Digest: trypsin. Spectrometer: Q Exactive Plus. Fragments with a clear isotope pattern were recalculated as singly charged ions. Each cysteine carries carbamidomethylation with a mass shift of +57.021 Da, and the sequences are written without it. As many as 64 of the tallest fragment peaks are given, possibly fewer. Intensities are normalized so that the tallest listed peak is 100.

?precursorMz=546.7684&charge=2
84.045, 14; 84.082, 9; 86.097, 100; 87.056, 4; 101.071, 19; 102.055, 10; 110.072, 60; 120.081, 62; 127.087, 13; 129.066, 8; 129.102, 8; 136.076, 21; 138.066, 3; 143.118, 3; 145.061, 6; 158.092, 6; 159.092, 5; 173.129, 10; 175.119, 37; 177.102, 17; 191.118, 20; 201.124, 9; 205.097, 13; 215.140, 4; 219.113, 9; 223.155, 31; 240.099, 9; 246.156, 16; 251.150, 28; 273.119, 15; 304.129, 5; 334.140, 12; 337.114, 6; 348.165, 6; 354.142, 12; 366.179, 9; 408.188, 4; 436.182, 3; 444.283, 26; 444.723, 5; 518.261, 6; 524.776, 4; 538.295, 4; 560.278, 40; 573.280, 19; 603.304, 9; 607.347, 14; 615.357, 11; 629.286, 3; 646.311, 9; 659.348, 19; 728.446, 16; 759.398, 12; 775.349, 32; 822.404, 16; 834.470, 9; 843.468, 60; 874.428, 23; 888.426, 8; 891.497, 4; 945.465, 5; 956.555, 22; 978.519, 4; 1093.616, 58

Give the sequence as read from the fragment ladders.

A neutral mass of 1091.522 Da follows from the precursor at m/z 546.7684 with charge 2+.

y series, read from the C-terminus, beginning at water plus a proton (19.018):
y1 175.119: +156.101 = R
y? 518.261: +343.142 = a gap of unknown composition
y? 646.311: +128.050 = Q
y? 759.398: +113.087 = L/I
y? 874.428: +115.030 = D
y? 945.465: +71.037 = A
Gap from the last y ion to MH+: 147.06 = F

Beginning at a proton (1.007), read the b ions from the N-terminus:
b2 219.113: +218.106 = tentatively A + F, order unknown
b3 334.140: +115.027 = D

That gives FADLQ<343.142>R; these steps do not settle the rest. Read L as L or I.

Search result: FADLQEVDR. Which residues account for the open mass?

EVD accounts for the 343.142 gap (calc. 343.138).
Peptide mass: 1091.525 Da (calculated).

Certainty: near certain, 99%
Explained peaks: 175.12 y1+ | 518.26 y4+ | 646.31 y5+ | 759.40 y6+ | 874.43 y7+ | 945.47 y8+ | 219.11 b2+ | 334.14 b3+ | 158.09 y1-NH3+ | 273.12 y2-NH3+ | 629.29 y5-NH3+ | 191.12 a2+ | 84.05 Imm-E-H2O | 86.10 Imm-L/I | 101.07 Imm-Q | 102.06 Imm-E | 120.08 Imm-F